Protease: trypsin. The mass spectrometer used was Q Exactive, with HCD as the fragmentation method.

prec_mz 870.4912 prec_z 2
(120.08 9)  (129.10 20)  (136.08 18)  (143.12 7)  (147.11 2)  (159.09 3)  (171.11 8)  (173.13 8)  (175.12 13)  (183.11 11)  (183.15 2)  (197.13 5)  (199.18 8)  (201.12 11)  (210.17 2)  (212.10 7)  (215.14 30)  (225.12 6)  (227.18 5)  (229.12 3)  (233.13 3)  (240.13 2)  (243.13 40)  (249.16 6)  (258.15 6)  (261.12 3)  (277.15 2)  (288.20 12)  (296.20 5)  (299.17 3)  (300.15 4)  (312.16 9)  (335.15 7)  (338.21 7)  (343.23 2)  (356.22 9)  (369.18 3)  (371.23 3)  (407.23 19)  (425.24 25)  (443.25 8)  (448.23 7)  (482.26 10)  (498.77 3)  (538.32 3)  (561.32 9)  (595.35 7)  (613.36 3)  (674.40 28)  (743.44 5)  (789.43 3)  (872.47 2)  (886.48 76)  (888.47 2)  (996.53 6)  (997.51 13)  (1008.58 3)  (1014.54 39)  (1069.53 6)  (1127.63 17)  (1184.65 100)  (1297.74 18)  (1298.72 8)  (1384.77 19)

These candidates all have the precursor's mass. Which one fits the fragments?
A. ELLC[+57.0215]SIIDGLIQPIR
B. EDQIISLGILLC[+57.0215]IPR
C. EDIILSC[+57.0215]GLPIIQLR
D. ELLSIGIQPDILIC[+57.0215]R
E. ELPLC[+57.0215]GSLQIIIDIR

ELLSIGIQPDILIC[+57.0215]R, candidate D. Matched fragment ions of the b and y series: 5 for A, 1 for B, 2 for C, 16 for D and 3 for E.

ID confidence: 99%
Fragment annotation: 175.12 y1 +R, 335.15 y2 +C[+57.0215], 448.23 y3 +I, 561.32 y4 +L, 674.40 y5 +I, 789.43 y6 +D, 886.48 y7 +P, 1014.54 y8 +Q, 1127.63 y9 +I, 1184.65 y10 +G, 1297.74 y11 +I, 1384.77 y12 +S, 243.13 b2 +EL, 356.22 b3 +L, 443.25 b4 +S, 613.36 b6 +IG, 996.53 y8-H2O, 997.51 y8-NH3, 498.77 y8-H2O++, 225.12 b2-H2O, 338.21 b3-H2O, 425.24 b4-H2O, 538.32 b5-H2O, 595.35 b6-H2O, 215.14 a2, 143.12 internal-IG-CO, 171.11 internal-IG, 173.13 internal-LS-CO, 183.11 internal-LS-H2O, 199.18 internal-LL-CO, 201.12 internal-LS, 227.18 internal-LL, 229.12 internal-DI, 240.13 internal-SIG-H2O, 258.15 internal-SIG, 299.17 internal-GIQ, 371.23 internal-LSIG